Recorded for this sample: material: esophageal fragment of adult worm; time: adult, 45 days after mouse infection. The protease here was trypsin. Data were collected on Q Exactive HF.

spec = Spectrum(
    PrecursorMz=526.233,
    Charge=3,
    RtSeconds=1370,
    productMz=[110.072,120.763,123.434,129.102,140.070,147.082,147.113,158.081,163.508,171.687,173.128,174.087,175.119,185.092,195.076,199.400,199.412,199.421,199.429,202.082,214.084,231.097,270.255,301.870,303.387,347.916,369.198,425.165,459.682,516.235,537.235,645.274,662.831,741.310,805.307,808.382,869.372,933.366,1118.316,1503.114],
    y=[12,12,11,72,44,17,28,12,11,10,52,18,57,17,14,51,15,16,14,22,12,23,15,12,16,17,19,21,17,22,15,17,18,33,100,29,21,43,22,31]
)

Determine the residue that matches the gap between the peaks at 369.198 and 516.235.
gap=147.037; residue=methionine (M) with oxidation; residue mass=147.035

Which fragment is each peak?
175.12 y1 | 369.20 y3 | 516.24 y4 | 645.27 y5 | 805.31 y6 | 933.37 y7 | 231.10 b2 | 741.31 y6-CH4SO | 869.37 y7-CH4SO | 110.07 immonium H

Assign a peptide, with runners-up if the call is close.
ETVNSIQC[Carbamidomethyl]EM[Oxidation]GHR [99%]